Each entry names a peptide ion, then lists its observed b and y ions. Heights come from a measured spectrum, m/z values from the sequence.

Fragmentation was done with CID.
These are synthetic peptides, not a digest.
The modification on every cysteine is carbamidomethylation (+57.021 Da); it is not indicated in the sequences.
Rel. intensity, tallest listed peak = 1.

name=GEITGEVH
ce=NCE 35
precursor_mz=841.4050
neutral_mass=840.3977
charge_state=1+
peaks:
686.3356/1.000 (b7)
655.3409/0.600 (y6)
587.2672/0.420 (b6)
542.2569/0.500 (y5)
458.2245/0.040 (b5)
441.2092/0.270 (y4)
401.2031/0.150 (b4)
384.1878/0.060 (y3)
300.1554/0.050 (b3)
255.1452/0.200 (y2)

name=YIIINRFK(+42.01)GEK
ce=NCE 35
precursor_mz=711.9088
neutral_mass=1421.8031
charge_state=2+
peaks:
1276.7048/0.480 (b10)
1259.7471/0.020 (y10)
1147.6622/0.230 (b9)
1146.6630/0.570 (y9)
1090.6407/0.570 (b8)
1033.5789/0.600 (y8)
920.5353/0.710 (b7)
806.4519/0.120 (y6)
773.4669/0.180 (b6)
650.3508/0.150 (y5)
638.8561/0.020 (b10++)
630.3771/0.160 (y10++)
617.3657/0.010 (b5)
573.8351/1.000 (y9++)
545.8240/0.020 (b8++)
517.2931/0.230 (y8++)
503.2824/0.150 (y4)
460.7713/0.030 (b7++)
390.2387/0.150 (b3)
333.1768/0.190 (y3)
277.1547/0.320 (b2)
276.1554/0.020 (y2)

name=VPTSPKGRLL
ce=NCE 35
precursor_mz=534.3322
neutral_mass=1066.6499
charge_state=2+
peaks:
968.5887/0.020 (y9)
871.5359/0.140 (y8)
770.4883/0.130 (y7)
683.4563/0.290 (y6)
586.4035/0.030 (y5)
484.7980/1.000 (y9++)
468.7849/0.260 (b9++)
458.3085/0.060 (y4)
436.2716/0.100 (y8++)
412.2429/0.130 (b8++)
401.2871/0.020 (y3)
385.7478/0.140 (y7++)
385.2082/0.030 (b4)
342.2318/0.080 (y6++)
298.1761/0.020 (b3)
197.1284/0.030 (b2)

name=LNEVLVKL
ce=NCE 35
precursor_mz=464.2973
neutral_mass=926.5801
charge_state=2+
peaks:
814.5033/0.090 (y7)
796.4927/0.520 (b7)
700.4603/0.340 (y6)
668.3978/0.700 (b6)
571.4178/0.180 (y5)
569.3293/0.130 (b5)
472.3493/0.240 (y4)
456.2453/0.650 (b4)
407.7553/0.170 (y7++)
398.7500/1.000 (b7++)
359.2653/0.160 (y3)
357.1768/0.130 (b3)
350.7338/0.060 (y6++)
260.1969/0.490 (y2)
228.1343/0.200 (b2)
132.1019/0.020 (y1)

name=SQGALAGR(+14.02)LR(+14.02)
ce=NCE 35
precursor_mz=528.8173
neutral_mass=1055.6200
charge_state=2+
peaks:
868.4999/1.000 (b9)
841.5366/0.480 (y8)
784.5152/0.120 (y7)
755.4158/0.440 (b8)
713.4781/0.310 (y6)
600.3940/0.560 (y5)
585.2991/0.120 (b7)
485.3012/0.470 (y9++)
472.3354/0.220 (y3)
457.2405/0.290 (b5)
434.7536/0.150 (b9++)
421.2720/0.870 (y8++)
392.7612/0.450 (y7++)
378.2116/0.070 (b8++)
357.2427/0.330 (y6++)
344.1565/0.440 (b4)
302.2187/0.620 (y2)
300.7007/0.190 (y5++)
273.1194/0.630 (b3)
216.0979/0.730 (b2)
189.1346/0.920 (y1)

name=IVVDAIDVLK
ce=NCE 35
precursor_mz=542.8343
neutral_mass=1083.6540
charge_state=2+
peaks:
971.5771/0.030 (y9)
938.5557/0.030 (b9)
872.5088/1.000 (y8)
825.4716/0.020 (b8)
773.4404/0.230 (y7)
726.4033/0.010 (b7)
658.4134/0.060 (y6)
611.3763/0.030 (b6)
587.3763/0.060 (y5)
498.2922/0.050 (b5)
486.2922/0.030 (y9++)
474.2922/0.060 (y4)
436.7580/0.080 (y8++)
427.2551/0.030 (b4)
359.2653/0.020 (y3)
312.2282/0.050 (b3)
260.1969/0.020 (y2)
213.1598/0.280 (b2)

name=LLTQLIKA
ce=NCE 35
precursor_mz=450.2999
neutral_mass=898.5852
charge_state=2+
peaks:
810.5447/0.110 (b7)
786.5084/0.040 (y7)
682.4498/0.720 (b6)
673.4243/1.000 (y6)
572.3766/0.060 (y5)
569.3657/0.110 (b5)
456.2816/0.030 (b4)
444.3181/0.060 (y4)
405.7760/0.700 (b7++)
393.7578/0.020 (y7++)
337.2158/0.070 (y6++)
331.2340/0.120 (y3)
328.2231/0.100 (b3)
227.1754/0.350 (b2)
218.1499/0.280 (y2)

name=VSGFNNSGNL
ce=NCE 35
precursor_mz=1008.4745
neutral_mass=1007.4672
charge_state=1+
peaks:
909.4061/0.173 (y9)
877.3799/1.000 (b9)
822.3741/0.796 (y8)
765.3526/0.184 (y7)
763.3369/0.143 (b8)
706.3155/0.153 (b7)
619.2834/0.286 (b6)
618.2842/0.326 (y6)
505.2405/0.112 (b5)
504.2412/0.092 (y5)
390.1983/0.041 (y4)

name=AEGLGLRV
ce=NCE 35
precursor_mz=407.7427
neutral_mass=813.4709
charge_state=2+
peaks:
697.3992/0.070 (b7)
614.3984/1.000 (y6)
557.3770/0.070 (y5)
541.2980/0.040 (b6)
444.2929/0.740 (y4)
428.2140/0.020 (b5)
387.2714/0.080 (y3)
372.2242/0.070 (y7++)
371.1925/0.300 (b4)
349.2032/0.140 (b7++)
307.7029/0.020 (y6++)
274.1874/0.090 (y2)
258.1085/0.110 (b3)
201.0870/0.400 (b2)

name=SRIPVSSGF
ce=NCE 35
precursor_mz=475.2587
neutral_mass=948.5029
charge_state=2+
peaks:
784.4312/0.760 (b8)
727.4097/0.510 (b7)
706.3770/0.160 (y7)
640.3777/0.530 (b6)
593.2930/0.430 (y6)
553.3456/1.000 (b5)
496.2402/0.020 (y5)
454.2773/0.030 (b4)
397.1718/0.570 (y4)
392.7192/0.260 (b8++)
364.2085/0.020 (b7++)
357.2245/0.440 (b3)
310.1397/0.270 (y3)
244.1404/0.110 (b2)
227.6423/0.060 (b4++)
223.1077/0.370 (y2)
166.0863/0.410 (y1)

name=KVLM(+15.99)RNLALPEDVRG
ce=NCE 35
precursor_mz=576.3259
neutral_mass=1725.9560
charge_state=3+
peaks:
1055.6394/0.090 (b9)
942.5554/0.030 (b8)
856.4523/0.040 (y8)
799.9378/0.270 (y14++)
785.4152/0.090 (y7)
750.4036/0.220 (y13++)
698.8845/1.000 (b12++)
693.8616/0.020 (y12++)
672.3311/0.570 (y6)
644.3912/0.010 (b5)
641.3710/0.020 (b11++)
528.3234/0.320 (b9++)
488.2901/0.010 (b4)
471.7813/0.160 (b8++)
446.2358/0.040 (y4)
436.2628/0.040 (b7++)
428.7298/0.010 (y8++)
393.2112/0.030 (y7++)
336.6692/0.190 (y6++)
331.2088/0.570 (y3)
228.1707/0.010 (b2)

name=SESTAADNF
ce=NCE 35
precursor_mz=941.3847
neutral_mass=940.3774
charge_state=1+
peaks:
854.3527/0.130 (y8)
776.3057/1.000 (b8)
725.3101/0.750 (y7)
662.2628/0.770 (b7)
638.2780/0.660 (y6)
547.2358/0.240 (b6)
537.2303/0.340 (y5)
476.1987/0.150 (b5)
466.1932/0.310 (y4)
405.1616/0.010 (b4)
395.1561/0.020 (y3)
280.1292/0.010 (y2)